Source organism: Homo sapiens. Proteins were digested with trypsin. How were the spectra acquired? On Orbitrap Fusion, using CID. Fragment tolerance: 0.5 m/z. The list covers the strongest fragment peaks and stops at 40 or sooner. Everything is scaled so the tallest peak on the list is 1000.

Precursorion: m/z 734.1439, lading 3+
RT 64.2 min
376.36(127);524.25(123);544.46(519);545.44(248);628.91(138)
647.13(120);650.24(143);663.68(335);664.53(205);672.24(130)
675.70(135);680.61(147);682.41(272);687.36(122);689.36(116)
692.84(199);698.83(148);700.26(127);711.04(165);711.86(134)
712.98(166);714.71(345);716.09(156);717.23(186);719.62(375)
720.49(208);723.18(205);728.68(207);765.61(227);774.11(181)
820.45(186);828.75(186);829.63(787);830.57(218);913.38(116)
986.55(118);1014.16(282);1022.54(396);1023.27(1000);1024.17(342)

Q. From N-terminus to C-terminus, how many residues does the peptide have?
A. The peptide is 12 residues long.

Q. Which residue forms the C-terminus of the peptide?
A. K (lysine).

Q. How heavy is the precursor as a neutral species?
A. Taking the proton mass 1.00728 off the m/z and then multiplying by 3 gives 2199.410 Da.

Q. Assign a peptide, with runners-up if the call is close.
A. {"(tmt)-K(tmt)TK(tmt)PLATTQPAK(tmt)": "98%"}

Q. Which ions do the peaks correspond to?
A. 544.46 is y3, 714.71 is b7++, 663.68 is b6++, 545.44 is y3 isotope, 672.24 is y4, 376.36 is y1, 913.38 is b11++

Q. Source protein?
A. Microtubule-associated protein 4 (MAP4, P27816), residues 700 to 711.

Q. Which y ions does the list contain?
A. y1, y3 and y4.

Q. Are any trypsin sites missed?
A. Missed cleavages: 1; C-terminal to K1.